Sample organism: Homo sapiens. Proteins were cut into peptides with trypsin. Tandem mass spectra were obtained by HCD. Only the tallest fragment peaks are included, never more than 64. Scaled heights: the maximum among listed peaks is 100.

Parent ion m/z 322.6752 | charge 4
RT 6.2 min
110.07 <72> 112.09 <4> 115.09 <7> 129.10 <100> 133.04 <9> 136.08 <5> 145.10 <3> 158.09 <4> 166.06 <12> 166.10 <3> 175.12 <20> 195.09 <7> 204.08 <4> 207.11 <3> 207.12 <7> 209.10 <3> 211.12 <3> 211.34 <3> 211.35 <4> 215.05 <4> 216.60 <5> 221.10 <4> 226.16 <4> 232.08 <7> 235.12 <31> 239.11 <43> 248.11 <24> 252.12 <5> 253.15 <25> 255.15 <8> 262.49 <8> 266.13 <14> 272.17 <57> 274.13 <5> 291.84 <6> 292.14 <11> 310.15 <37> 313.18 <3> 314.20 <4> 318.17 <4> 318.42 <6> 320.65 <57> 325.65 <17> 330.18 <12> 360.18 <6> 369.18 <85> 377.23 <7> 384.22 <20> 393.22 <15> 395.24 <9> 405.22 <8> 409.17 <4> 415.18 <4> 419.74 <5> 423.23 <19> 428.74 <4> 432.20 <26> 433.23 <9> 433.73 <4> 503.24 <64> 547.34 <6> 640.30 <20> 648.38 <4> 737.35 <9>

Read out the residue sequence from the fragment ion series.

The precursor is at m/z 322.6752, its charge is 4+, and its neutral mass is 1286.672 Da.

y series, reading in from the C-terminus, initial value water plus a proton (19.018):
y1 175.12: +156.10 = R
y2 272.17: +97.05 = P
y3 432.20: +160.03 = C(+57.02)
y4 503.24: +71.04 = A
y5 640.30: +137.06 = H
y6 737.35: +97.05 = P
From the last y ion up to MH+: 550.33 = an unread stretch

b series read N-terminus first; origin at a proton (1.007):
b2 239.11: +238.10 = a gap, perhaps H + T
b3 310.15: +71.04 = A
b4 423.23: +113.08 = L/I
b6 648.38: +225.15 = a gap, perhaps K + P

From b 423.23, y 737.35 and the neutral mass: 128.11 = K

Sequence with mass gaps: {238.10}ALKPHAC(cam)PR. L = Leu or Ile.

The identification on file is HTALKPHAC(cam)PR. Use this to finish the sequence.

HT weighs 238.107, for the gap of 238.10.
Total: 1286.667 Da calculated, 1286.672 Da from the precursor.

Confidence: very strong, 99%
What each peak is: immonium H 110.07 | immonium R-NH3 112.09 | immonium C(cam) 133.04 | y1-NH3 158.09 | y1 175.12 | internal AC(cam)-CO 204.08 | internal PH-CO 207.12 | internal HA 209.10 | a2 211.12 | y3++ 216.60 | b2-H2O 221.10 | internal KP 226.16 | internal AC(cam) 232.08 | internal PH 235.12 | b2 239.11 | y4++ 252.12 | y2-NH3 255.15 | b7+++ 262.49 | y2 272.17 | b3-H2O 292.14 | b3 310.15 | p-H2O++++ 318.17 | p-NH3++++ 318.42 | y5++ 320.65 | y6++ 369.18 | b7-H2O++ 384.22 | b7++ 393.22 | a4 395.24 | b4-H2O 405.22 | y3-NH3 415.18 | b8-H2O++ 419.74 | b4 423.23 | b8++ 428.74 | y3 432.20 | y7++ 433.23 | y4 503.24 | y5 640.30 | b6 648.38 | y6 737.35